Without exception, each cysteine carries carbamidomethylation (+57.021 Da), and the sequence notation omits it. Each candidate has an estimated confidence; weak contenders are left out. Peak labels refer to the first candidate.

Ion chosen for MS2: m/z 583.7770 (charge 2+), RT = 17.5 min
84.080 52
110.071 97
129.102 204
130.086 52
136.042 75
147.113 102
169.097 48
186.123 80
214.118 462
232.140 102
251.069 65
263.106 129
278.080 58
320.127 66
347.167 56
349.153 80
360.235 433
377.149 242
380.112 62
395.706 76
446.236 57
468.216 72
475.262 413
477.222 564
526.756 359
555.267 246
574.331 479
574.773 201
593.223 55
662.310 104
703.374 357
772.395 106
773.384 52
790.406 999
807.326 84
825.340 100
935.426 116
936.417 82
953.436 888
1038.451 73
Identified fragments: 147.113 y(1) +K, 360.235 y(3) +GR, 475.262 y(4) +D, 574.331 y(5) +V, 703.374 y(6) +E, 790.406 y(7) +S, 395.706 y(7)++, 953.436 y(8) +M(+31.99), 477.222 y(8)++, 526.756 y(9)++ +V, 555.267 y(10)++ +G, 214.118 b(3) +GGV, 377.149 b(4) +M(+31.99), 593.223 b(6) +SE, 807.326 b(8) +VD, 129.102 y(1)-H2O, 130.086 y(1)-NH3, 772.395 y(7)-H2O, 773.384 y(7)-NH3, 935.426 y(8)-H2O, 936.417 y(8)-NH3, 468.216 y(8)-H2O++, 186.123 a(3), 349.153 a(4), 574.773 precursor-H2O++, 251.069 internal M(+31.99)S, 263.106 internal VM(+31.99), 320.127 internal GVM(+31.99), 380.112 internal M(+31.99)SE, 84.080 K-NH3 immonium
Putative IDs: {"GGVM(+31.99)SEVDGRK": "90%"}
Molecular formula: C45H79N15O19S
Precursor mass error: -0.2 ppm
Explained intensity: 90%
Bonds covered: 9 of 10
Observed mass: 1165.539 Da
Residues whose order the peaks leave open: G9-R10

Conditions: Organism(s): Prevotella intermedia ATCC 25611 = DSM 20706. Experimental condition: strain: ATCC 25611. The peptides result from digestion with trypsin. Acquired on Orbitrap Fusion Lumos.